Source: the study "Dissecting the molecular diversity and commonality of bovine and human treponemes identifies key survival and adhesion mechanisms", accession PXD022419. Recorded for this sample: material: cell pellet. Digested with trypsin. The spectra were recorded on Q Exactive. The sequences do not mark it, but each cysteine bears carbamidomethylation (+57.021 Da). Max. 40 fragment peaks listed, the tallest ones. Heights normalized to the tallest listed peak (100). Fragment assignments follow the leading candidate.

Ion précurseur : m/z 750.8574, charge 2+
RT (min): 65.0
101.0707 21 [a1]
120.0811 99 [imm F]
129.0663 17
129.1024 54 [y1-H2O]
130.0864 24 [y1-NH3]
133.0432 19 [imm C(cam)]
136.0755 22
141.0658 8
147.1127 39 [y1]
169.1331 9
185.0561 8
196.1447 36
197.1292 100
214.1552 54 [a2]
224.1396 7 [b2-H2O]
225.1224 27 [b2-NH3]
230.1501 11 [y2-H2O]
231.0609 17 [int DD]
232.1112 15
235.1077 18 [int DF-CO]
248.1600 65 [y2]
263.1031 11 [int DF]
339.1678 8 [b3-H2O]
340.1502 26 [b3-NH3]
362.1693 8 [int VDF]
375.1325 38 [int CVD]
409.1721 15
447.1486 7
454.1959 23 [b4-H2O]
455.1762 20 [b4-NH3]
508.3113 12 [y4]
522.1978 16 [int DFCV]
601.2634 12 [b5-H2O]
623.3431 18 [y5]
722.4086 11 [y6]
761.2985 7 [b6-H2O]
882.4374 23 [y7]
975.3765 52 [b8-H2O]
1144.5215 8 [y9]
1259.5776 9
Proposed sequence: QLDDFCVDFITK - 99%
Formula: C67H101N15O22S | Intensity explained: 75% | Protein match: Methionine aminopeptidase (map, A0A0B7GVS1)